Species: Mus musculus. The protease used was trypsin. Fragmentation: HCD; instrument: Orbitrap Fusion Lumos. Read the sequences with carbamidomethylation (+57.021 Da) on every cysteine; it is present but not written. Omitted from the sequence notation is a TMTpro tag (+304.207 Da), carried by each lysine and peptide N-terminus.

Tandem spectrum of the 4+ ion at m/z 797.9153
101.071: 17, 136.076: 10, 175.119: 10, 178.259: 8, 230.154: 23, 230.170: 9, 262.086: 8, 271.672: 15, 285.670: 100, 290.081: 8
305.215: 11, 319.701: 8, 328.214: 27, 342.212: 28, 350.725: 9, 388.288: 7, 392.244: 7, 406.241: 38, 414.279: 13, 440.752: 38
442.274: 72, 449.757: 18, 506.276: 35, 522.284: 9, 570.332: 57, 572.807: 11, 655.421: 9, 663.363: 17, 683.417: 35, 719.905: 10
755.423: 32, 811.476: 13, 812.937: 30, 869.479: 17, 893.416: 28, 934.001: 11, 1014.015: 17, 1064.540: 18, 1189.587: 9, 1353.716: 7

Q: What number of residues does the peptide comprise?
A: 22 residues.

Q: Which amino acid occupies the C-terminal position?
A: Arginine, symbol R.

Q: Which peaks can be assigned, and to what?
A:
ion	m/z
y1	175.119
y4	506.276
y8	893.416
y9(2+)	663.363
y10(2+)	719.905
y11(2+)	755.423
y12(2+)	812.937
y13(2+)	869.479
y14(2+)	934.001
y15(2+)	1014.015
y16(2+)	1064.540
y18(2+)	1189.587
b1	442.274
b2	570.332
b2(2+)	285.670
b3	683.417
b3(2+)	342.212
b4	811.476
b4(2+)	406.241
b5(2+)	449.757
b5-H2O(2+)	440.752
b6-H2O(2+)	522.284
b7-H2O(2+)	572.807
a1	414.279
a3	655.421
internal-TC	262.086
internal-CE	290.081
imm. Q	101.071
imm. Y	136.076
intact tag	305.215

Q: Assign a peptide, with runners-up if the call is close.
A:
1. HQIQSYTCEIDALKGTNDSLMR	almost certain

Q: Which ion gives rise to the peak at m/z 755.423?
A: m/z 755.423 is due to y11(2+), that is, the last 11 residues (ALKGTNDSLMR), charge 2+.